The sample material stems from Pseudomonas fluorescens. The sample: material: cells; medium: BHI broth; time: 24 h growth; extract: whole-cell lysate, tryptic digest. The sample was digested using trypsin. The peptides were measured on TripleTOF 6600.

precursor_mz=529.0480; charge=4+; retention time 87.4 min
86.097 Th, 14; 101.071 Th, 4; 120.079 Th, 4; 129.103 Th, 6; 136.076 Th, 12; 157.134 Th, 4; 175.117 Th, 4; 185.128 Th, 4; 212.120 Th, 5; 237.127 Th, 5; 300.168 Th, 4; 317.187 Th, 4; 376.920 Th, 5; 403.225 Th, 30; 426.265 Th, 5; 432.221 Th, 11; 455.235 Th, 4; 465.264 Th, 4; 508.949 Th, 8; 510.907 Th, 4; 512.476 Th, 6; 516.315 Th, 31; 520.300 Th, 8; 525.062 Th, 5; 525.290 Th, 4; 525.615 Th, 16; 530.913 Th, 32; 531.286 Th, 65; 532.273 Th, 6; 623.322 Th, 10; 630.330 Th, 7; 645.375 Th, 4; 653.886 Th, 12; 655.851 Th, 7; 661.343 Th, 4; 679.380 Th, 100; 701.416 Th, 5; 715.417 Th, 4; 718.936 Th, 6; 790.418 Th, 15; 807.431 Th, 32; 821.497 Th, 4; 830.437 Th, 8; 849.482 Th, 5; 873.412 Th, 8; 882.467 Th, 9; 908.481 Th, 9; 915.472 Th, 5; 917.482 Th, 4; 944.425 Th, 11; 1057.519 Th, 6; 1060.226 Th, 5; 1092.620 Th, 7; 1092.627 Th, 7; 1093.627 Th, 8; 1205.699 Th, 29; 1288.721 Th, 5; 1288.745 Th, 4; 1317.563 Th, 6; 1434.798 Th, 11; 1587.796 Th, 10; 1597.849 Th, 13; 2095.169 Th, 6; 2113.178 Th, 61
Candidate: DKGATGRPVPLLTQYLLDR [high]
Elemental formula: C94H157N27O28
Calculated monoisotopic mass: 2112.1691 Da
Precursor error: -3.0 ppm
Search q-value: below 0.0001
Protein match: Probable cytosol aminopeptidase (pepA, Q3KHM4)
Observed mass: 2112.163 Da
Matched peaks: {"679.380": "y5", "2113.178": "p", "807.431": "y6", "516.315": "y4", "403.225": "y3", "1205.699": "b12", "790.418": "y6-NH3", "86.097": "L/I immonium", "1597.849": "b15", "653.886": "b13 2+", "136.076": "Y immonium", "1434.798": "b14", "882.467": "b9", "908.481": "y7", "1093.627": "b11 13C", "1092.620": "b11", "645.375": "b13-NH3 2+", "1288.745": "b13-H2O", "175.117": "y1", "101.071": "Q immonium"}
Likely co-fragmented peptide: SGANSEIVDALVDAAR, charge 3, m/z 529.94; its peaks: y4 432.221, y5 531.286, y8 830.437, b10 944.425